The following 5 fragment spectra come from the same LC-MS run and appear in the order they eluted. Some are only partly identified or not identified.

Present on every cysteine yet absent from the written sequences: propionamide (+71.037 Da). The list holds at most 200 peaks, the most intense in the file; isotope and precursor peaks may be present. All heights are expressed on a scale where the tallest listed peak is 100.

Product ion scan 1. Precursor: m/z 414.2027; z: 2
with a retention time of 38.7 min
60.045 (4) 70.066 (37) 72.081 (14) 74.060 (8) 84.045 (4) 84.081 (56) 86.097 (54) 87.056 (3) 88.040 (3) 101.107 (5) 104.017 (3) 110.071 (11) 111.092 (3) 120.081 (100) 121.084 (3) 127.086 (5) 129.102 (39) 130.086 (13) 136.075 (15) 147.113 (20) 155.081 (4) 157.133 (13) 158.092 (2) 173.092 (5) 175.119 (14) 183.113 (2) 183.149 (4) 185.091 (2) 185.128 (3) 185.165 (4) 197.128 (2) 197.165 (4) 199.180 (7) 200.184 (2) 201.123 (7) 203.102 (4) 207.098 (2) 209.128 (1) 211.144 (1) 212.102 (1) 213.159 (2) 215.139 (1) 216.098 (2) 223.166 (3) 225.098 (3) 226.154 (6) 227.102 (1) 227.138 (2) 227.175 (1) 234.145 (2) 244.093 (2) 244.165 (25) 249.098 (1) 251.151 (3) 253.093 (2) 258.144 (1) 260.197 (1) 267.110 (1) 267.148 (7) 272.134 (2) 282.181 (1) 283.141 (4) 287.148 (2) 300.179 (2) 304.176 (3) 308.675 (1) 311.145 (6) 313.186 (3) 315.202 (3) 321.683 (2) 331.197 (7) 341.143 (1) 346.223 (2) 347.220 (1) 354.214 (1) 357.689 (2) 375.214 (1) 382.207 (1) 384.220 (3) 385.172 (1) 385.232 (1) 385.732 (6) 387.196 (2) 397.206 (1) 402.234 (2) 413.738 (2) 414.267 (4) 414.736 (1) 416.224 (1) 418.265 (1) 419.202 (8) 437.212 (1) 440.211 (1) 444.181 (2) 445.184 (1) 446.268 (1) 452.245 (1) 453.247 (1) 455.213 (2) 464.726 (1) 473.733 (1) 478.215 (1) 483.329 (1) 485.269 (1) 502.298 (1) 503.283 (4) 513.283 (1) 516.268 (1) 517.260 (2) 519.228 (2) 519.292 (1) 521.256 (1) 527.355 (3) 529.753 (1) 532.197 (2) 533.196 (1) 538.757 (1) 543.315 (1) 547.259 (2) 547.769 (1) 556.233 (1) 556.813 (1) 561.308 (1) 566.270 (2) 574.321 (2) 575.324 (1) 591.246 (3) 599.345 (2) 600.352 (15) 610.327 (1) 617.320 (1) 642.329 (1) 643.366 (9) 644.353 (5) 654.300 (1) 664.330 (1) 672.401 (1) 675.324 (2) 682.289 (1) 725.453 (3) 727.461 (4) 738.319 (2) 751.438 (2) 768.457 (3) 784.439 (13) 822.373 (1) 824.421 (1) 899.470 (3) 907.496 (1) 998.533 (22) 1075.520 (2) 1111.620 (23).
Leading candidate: YFGESPK
How sure: very likely, 90%
Ion assignments:
- 60.045: imm S
- 70.066: imm P
- 84.045: imm E-H2O
- 84.081: imm K-NH3
- 101.107: imm K
- 120.081: imm F
- 121.084: imm F M+1
- 129.102: y1-H2O+
- 130.086: y1-NH3+
- 136.075: imm Y
- 147.113: y1+
- 226.154: y2-H2O+
- 227.138: y2-NH3+
- 244.165: y2+
- 283.141: a2+
- 313.186: y3-H2O+
- 331.197: y3+
- 517.260: y5+
- 664.330: y6+

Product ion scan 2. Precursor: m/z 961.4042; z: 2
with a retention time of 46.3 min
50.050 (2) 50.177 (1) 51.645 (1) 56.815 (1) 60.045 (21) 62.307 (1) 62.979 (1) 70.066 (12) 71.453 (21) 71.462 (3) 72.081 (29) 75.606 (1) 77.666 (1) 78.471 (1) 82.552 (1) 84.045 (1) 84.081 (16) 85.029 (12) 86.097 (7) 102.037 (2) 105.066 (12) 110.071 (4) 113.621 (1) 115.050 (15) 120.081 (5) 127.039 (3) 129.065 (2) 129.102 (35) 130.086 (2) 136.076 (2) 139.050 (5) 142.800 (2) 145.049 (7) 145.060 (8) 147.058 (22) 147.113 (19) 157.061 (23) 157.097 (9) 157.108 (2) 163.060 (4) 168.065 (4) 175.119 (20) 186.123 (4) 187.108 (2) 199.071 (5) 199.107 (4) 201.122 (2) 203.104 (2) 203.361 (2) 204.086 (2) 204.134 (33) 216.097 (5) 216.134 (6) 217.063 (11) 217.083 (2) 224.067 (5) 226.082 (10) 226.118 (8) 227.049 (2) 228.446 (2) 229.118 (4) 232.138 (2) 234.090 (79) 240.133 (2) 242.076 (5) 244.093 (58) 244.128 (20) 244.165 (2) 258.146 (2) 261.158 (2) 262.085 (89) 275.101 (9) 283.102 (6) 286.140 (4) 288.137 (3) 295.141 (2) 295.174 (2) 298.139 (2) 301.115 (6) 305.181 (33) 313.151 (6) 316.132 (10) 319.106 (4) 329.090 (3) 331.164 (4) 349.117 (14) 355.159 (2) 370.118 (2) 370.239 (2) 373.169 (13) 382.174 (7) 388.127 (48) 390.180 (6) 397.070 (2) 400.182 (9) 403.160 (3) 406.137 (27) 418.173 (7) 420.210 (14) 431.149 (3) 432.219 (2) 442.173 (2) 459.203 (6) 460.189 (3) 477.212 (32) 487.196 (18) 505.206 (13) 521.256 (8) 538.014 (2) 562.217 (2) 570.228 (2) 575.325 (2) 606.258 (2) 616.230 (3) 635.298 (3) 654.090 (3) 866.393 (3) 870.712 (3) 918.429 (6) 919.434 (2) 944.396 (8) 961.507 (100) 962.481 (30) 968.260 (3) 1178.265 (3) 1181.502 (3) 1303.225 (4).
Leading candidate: SCSGVEFSTSGSSNTDTGK
How sure: near certain, 99%
Ion assignments:
- 60.045: a1+
- 72.081: imm V
- 84.045: imm E-H2O
- 84.081: imm K-NH3
- 120.081: imm F
- 129.102: y1-H2O+
- 130.086: y1-NH3+
- 145.060: int. SG
- 147.113: y1+
- 157.097: int. GV
- 186.123: y2-H2O+
- 187.108: y2-NH3+
- 199.071: int. TD-H2O
- 201.122: int. VE-CO
- 204.134: y2+
- 216.097: int. NT
- 217.083: int. TD
- 226.118: int. SGV-H2O
- 229.118: int. VE
- 234.090: a2+
- 244.128: int. SGV
- 262.085: b2+
- 286.140: int. GVE
- 305.181: y3+
- 319.106: int. CSG
- 349.117: b3+
- 373.169: int. SGVE
- 388.127: b4-H2O+
- 406.137: b4+
- 418.173: int. CSGV
- 420.210: y4+
- 477.212: y10++
- 487.196: b5-H2O+
- 505.206: b5+
- 521.256: y5+
- 635.298: y6+

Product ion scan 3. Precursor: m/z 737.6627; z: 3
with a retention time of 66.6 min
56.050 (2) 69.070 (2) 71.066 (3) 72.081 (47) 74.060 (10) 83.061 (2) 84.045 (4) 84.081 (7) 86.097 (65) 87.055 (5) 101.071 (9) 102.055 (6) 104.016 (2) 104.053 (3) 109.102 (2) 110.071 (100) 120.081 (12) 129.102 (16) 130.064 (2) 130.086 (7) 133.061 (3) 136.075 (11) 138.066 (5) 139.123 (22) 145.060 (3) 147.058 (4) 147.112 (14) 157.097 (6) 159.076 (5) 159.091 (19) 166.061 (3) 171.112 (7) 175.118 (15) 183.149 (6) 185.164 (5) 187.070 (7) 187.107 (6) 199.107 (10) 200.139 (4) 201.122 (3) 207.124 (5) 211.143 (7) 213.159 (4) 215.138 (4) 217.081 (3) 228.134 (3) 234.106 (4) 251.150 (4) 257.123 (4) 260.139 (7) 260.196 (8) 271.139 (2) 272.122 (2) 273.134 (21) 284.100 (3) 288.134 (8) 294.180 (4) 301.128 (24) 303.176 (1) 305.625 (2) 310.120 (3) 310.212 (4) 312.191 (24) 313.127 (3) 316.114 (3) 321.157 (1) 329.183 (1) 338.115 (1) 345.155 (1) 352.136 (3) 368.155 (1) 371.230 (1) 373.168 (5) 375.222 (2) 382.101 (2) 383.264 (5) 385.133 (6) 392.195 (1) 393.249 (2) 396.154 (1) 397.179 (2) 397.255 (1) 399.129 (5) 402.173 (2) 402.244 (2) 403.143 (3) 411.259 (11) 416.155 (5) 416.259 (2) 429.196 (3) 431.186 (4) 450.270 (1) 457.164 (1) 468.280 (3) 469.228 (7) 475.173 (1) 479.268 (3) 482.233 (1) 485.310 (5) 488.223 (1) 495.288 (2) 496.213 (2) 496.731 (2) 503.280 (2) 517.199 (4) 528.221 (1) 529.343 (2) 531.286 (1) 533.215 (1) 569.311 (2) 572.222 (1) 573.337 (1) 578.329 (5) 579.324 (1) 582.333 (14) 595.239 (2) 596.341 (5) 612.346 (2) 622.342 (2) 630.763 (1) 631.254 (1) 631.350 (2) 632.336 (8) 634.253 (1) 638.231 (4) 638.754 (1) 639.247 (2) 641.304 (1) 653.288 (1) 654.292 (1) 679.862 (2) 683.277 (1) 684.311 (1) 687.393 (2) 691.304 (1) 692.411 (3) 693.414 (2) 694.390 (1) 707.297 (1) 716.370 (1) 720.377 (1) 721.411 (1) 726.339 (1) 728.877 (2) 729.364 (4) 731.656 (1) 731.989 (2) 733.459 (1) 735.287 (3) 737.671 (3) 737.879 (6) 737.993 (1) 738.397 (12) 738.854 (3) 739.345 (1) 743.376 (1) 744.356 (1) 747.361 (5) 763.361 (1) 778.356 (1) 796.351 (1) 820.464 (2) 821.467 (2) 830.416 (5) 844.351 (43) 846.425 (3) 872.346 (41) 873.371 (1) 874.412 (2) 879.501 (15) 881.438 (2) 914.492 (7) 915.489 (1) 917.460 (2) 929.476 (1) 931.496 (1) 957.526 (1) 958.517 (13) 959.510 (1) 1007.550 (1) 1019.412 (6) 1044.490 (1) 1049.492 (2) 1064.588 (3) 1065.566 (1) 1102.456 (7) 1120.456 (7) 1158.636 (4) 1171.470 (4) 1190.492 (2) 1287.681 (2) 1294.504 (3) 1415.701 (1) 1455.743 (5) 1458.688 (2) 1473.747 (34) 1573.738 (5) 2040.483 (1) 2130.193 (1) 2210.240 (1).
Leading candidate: HYCYPHFTCAVDTENIR
How sure: near certain, 99%
Ion assignments:
- 72.081: imm V
- 74.060: imm T
- 84.045: imm E-H2O
- 86.097: imm L/I
- 87.055: imm N
- 102.055: imm E
- 110.071: imm H
- 120.081: imm F
- 136.075: imm Y
- 171.112: int. AV
- 175.118: y1+
- 200.139: int. NI-CO
- 217.081: int. DT
- 228.134: int. NI
- 273.134: a2+
- 301.128: b2+
- 310.120: int. YC-CO
- 338.115: int. YC
- 345.155: int. CAV
- 402.244: y3+
- 457.164: b3-H2O+
- 475.173: b3+
- 531.286: y4+
- 572.222: int. CYPH
- 632.336: y5+
- 638.231: b4+
- 638.754: b9-H2O++
- 683.277: b10++
- 707.297: a5+
- 731.656: precursor-H2O+++
- 731.989: precursor-NH3+++
- 735.287: b5+
- 747.361: y6+
- 778.356: y13-H2O++
- 844.351: a6+
- 846.425: y7+
- 872.346: b6+
- 917.460: y8+
- 1019.412: b7+
- 1102.456: b8-H2O+
- 1120.456: b8+
- 1294.504: b9+
- 1458.688: y12-H2O+
- 1573.738: y13+

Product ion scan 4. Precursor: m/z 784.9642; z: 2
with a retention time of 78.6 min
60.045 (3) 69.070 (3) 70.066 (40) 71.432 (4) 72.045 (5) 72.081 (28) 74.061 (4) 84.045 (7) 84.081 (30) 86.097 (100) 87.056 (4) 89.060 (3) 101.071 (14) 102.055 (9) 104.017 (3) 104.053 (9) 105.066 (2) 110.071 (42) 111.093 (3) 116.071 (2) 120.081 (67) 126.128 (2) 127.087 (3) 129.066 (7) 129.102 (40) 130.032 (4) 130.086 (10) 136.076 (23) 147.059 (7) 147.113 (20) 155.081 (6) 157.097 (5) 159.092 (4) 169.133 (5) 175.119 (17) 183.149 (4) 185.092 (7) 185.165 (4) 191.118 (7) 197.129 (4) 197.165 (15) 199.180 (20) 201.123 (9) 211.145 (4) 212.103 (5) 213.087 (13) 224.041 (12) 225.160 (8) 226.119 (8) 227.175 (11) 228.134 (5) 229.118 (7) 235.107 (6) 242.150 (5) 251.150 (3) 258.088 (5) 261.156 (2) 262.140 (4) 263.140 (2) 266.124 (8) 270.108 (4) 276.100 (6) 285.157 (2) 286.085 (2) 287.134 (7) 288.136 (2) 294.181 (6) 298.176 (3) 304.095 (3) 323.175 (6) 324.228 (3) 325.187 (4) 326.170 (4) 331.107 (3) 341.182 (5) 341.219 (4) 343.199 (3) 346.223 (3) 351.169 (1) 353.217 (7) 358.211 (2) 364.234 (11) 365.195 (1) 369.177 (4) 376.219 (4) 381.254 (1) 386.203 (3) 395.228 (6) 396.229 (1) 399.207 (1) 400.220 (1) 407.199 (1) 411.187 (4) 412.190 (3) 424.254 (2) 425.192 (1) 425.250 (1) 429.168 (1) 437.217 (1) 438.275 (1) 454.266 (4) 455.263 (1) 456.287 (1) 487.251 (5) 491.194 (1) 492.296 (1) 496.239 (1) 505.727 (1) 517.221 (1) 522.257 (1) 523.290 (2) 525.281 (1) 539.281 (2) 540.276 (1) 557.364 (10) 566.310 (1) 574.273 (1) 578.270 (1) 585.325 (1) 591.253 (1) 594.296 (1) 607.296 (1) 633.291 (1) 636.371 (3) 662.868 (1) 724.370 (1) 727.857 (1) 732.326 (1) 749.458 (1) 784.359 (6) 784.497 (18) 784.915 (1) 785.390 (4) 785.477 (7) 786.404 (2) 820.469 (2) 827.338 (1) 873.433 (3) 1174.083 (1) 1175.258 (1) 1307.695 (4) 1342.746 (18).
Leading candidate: LIHQTNLILQTFK
How sure: near certain, 99%
Ion assignments:
- 74.061: imm T
- 84.045: imm Q-NH3
- 84.081: imm K-NH3
- 86.097: imm L/I
- 87.056: imm N
- 101.071: imm Q
- 110.071: imm H
- 120.081: imm F
- 129.102: y1-H2O+
- 130.086: y1-NH3+
- 147.113: y1+
- 199.180: a2+
- 227.175: b2+
- 294.181: y2+
- 325.187: int. LQT-H2O
- 341.219: int. NLI
- 343.199: int. LQT
- 346.223: b3-H2O+
- 364.234: b3+
- 395.228: y3+
- 396.229: y3+ M+1
- 492.296: b4+
- 523.290: y4+
- 636.371: y5+
- 662.868: y11-H2O++
- 749.458: y6+
- 820.469: b7+
- 1342.746: y11+

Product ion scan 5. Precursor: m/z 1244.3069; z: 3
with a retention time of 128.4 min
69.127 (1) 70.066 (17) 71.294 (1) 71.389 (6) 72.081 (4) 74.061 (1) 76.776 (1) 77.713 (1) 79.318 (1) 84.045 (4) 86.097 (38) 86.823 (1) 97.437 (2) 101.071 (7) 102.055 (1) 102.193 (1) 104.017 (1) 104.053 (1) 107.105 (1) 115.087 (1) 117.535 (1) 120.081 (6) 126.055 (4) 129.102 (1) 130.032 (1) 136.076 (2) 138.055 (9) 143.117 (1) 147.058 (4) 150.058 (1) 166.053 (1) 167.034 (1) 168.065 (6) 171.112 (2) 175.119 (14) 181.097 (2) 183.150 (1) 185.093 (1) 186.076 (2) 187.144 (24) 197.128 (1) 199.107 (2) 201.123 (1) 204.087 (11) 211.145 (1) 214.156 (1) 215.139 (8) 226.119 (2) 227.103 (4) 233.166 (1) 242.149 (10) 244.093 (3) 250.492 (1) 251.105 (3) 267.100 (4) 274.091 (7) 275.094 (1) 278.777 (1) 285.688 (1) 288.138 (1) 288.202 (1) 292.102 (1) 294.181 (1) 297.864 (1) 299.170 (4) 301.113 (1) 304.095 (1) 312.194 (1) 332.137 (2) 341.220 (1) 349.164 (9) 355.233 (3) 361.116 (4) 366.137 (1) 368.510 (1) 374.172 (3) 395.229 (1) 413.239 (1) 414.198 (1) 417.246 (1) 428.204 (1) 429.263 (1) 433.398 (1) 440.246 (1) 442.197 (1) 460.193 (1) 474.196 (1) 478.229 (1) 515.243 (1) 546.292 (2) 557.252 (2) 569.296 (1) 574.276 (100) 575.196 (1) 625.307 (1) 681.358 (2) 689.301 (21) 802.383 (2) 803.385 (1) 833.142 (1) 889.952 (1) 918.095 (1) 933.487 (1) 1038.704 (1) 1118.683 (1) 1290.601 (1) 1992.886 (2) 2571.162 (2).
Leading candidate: TLPTLQELHLSDNLLGDAGLQLLCEGLLDPQCR
How sure: toss-up, 60%
Ion assignments:
- 70.066: imm P
- 74.061: a1+
- 84.045: imm E-H2O
- 86.097: imm L/I
- 101.071: imm Q
- 102.055: imm E
- 143.117: int. LG-CO
- 171.112: int. LG
- 175.119: y1+
- 181.097: int. PT-H2O
- 183.150: int. LP-CO
- 187.144: a2+
- 197.128: b2-H2O+
- 199.107: int. PT
- 201.123: int. LS
- 211.145: int. LP
- 214.156: int. LQ-CO
- 215.139: b2+
- 226.119: int. PQ
- 242.149: int. LQ
- 244.093: int. GDA
- 288.138: int. LC
- 294.181: b3-H2O+
- 299.170: int. GLQ
- 301.113: int. GDAG
- 304.095: int. CE
- 312.194: b3+
- 332.137: y2-NH3+
- 341.220: int. NLL
- 349.164: y2+
- 355.233: int. LQL
- 361.116: int. CEG
- 395.229: b4-H2O+
- 413.239: b4+
- 440.246: int. PTLQ
- 460.193: y3-NH3+
- 557.252: y4-NH3+
- 569.296: int. PTLQE
- 574.276: y4+
- 689.301: y5+
- 802.383: y6+
- 803.385: y6+ M+1

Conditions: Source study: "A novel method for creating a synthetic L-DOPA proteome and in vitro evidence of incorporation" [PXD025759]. Sample source (organism): Homo sapiens. Experimental condition: strain: SH-SY5Y; material: cell lysate tryptic digest (pooled, untreated cells); treatment: none (unconverted control digest); dose: none. Digestion of the proteins employed trypsin. Mass spectrometer: Q Exactive.